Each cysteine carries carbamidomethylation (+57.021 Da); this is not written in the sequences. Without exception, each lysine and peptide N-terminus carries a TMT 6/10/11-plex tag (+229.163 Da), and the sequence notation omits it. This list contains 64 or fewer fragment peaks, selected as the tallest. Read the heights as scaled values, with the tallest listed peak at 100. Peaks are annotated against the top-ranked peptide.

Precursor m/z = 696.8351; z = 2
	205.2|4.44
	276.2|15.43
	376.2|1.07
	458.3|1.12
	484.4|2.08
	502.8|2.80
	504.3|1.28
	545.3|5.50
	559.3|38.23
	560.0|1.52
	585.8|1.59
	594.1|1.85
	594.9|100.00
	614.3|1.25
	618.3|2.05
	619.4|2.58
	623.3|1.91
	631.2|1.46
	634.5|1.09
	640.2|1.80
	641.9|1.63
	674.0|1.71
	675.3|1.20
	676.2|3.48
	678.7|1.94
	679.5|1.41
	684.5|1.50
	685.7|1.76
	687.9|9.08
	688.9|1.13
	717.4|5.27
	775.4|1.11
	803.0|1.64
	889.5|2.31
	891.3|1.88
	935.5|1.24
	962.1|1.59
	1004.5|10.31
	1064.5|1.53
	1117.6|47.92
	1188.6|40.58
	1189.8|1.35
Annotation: 1117.6 b8, 1188.6 b9, 276.2 y2, 1004.5 b7, 687.9 prec-H2O++, 717.4 b4, 205.2 y1, 676.2 y6, 619.4 y5, 889.5 b6, 618.3 b3, 504.3 y4
Sequence: VECVGDDIAW
P(correct): 99%
Mods: only the fixed ones
Precursor error: -2.7 ppm
Stretches of unproven order: V1-C3

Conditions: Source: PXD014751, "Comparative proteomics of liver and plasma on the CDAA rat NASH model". This one is from Rattus norvegicus. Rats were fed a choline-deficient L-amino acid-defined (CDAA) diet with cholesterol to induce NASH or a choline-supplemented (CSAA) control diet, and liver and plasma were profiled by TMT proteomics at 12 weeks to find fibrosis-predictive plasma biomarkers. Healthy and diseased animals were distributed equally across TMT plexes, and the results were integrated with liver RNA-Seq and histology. Sample conditions: strain: Han Wistar (RjHan:WI); time: 12 weeks on diet; diet: CDAA and CSAA animals mixed in one TMT plex. Proteins were digested with trypsin. Spectra were recorded on Orbitrap Fusion Lumos using CID fragmentation. Fragment masses are of low resolution, good to about 0.5 m/z.